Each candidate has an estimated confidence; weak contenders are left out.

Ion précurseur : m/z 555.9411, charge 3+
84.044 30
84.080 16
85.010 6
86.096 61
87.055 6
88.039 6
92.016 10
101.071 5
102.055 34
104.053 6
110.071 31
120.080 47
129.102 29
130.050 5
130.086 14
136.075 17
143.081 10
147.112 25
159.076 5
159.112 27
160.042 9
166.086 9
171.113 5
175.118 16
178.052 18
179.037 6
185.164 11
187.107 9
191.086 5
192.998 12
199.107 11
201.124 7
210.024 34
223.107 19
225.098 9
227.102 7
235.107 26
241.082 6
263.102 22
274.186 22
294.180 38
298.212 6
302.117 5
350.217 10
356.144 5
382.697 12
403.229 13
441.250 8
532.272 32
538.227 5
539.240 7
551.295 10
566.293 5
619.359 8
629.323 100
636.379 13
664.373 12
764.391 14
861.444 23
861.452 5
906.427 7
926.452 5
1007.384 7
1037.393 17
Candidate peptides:
  LVHSNLEEDPEEVR 99%
Elemental formula: C70H112N20O27; Calculated mass: 1664.8006 Da; Mass error: +0.5 ppm; Bonds covered: 8 of 13; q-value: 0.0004; Protein match: Intraflagellar transport protein 22 homolog (Ift22, Q9DAI2); Protein positions: 145-158; Precursor neutral mass: 1664.801 Da
Fragment assignments: 175.118 [y1] | 274.186 [y2] | 403.229 [y3] | 532.272 [y4] | 629.323 [y5] | 350.217 [b3] | 551.295 [b5] | 664.373 [b6] | 185.164 [a2] | 636.379 [a6] | 356.144 [internal PEE] | 84.044 [E-H2O immonium] | 86.096 [L/I immonium] | 87.055 [N immonium] | 88.039 [D immonium] | 102.055 [E immonium] | 110.071 [H immonium]

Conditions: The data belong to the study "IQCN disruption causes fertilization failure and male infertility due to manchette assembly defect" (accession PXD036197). Sample source (organism): Mus musculus. The study examines how loss of the IQ-motif protein IQCN causes sperm head defects and fertilization failure. Calmodulin was immunoprecipitated from testes of wild-type and Iqcn knockout mice (two per group) and co-precipitated proteins were quantified label-free by LC-MS to find calmodulin-binding proteins altered by IQCN loss. Conditions of this sample: strain: C57BL/6J; material: testis; time: 8 weeks of age; extract: calmodulin immunoprecipitation eluate. The proteins underwent trypsin digestion. Spectrometer: Q Exactive HF. Note that fragments of known charge are reported as if singly charged.